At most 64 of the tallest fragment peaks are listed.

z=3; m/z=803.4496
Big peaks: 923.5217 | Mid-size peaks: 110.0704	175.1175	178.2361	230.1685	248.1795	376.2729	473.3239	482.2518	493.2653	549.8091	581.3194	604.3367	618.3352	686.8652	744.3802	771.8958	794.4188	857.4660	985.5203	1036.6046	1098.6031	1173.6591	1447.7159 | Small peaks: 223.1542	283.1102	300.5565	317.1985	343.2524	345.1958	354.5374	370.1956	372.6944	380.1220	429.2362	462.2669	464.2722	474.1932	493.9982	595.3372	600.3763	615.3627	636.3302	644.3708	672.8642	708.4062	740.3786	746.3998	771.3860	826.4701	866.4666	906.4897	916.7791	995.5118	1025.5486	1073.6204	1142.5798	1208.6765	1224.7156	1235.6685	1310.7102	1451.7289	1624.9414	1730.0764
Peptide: [+229.1629]-DHVYLQLHHLPPEQLAIR
Estimated probability: 99%
Mods: a TMT 6/10/11-plex tag on the N-terminus
Chemical formula: C108[13C]4H175N30[15N]O28
Monoisotopic mass: 2407.3327 Da
Precursor mass error: -2.4 ppm
Bond coverage: 14 of 17
Protein: Succinate dehydrogenase [ubiquinone] flavoprotein subunit, mitochondrial (SDHA, A0ABI7VTC6)
Location: 374-391
Protein's organism: Felis catus
Peak annotations: 175.12 is y(1), 600.38 is y(5), 826.47 is y(7), 923.52 is y(8), 462.27 is y(8)++, 1036.60 is y(9), 1173.66 is y(10), 1310.71 is y(11), 345.20 is b(1), 482.25 is b(2), 581.32 is b(3), 744.38 is b(4), 372.69 is b(4)++, 857.47 is b(5), 429.24 is b(5)++, 985.52 is b(6), 493.27 is b(6)++, 1098.60 is b(7), 549.81 is b(7)++, 1235.67 is b(8), 618.34 is b(8)++, 686.87 is b(9)++, 1025.55 is b(15)++, 906.49 is y(8)-NH3, 317.20 is a(1), 636.33 is internal PPEQLA, 110.07 is H immonium, 230.17 is intact tag

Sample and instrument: In terms of species, the sample is from Felis catus. Experimental condition: material: kidney cortex. Digestion enzyme: trypsin. Spectrometer: Orbitrap Fusion Lumos.